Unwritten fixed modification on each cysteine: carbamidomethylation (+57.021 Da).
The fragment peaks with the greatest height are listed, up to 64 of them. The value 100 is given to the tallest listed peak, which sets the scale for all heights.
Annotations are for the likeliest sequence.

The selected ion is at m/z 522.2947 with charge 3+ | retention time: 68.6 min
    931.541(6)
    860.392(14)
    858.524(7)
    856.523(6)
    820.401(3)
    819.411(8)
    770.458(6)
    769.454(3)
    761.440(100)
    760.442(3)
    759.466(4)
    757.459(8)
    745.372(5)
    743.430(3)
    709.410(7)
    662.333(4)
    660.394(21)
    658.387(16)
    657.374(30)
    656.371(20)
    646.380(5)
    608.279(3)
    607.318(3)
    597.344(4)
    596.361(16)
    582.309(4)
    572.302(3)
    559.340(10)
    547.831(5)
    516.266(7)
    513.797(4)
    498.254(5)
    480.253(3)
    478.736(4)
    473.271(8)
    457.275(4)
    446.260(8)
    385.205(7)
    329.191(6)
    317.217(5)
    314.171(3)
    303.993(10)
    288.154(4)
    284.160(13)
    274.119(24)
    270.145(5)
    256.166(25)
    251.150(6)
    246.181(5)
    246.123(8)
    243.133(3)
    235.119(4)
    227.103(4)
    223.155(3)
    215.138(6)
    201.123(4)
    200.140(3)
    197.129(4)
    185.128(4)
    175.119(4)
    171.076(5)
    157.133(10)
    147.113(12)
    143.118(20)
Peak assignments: 147.11 -> y1; 646.38 -> y5; 759.47 -> y6; 858.52 -> y7; 547.83 -> y9^2; 596.36 -> y10^2; 709.41 -> y12^2; 473.27 -> y12^3; 608.28 -> b5
Candidates:
1) FPEPHVVLEELKK (fairly confident, 90%)
PTMs: none; Error: -2.4 ppm; Intensity explained: 12%; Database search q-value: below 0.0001; Protein match: Selenoprotein H (SELENOH, A0AAA9TXF1)

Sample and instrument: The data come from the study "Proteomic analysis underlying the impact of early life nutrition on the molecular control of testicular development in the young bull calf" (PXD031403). Material from Bos taurus was analysed. Sample details: material: testes parenchyma. For digestion, trypsin was used. The fragmentation method was HCD, and the measurements were made on Q Exactive.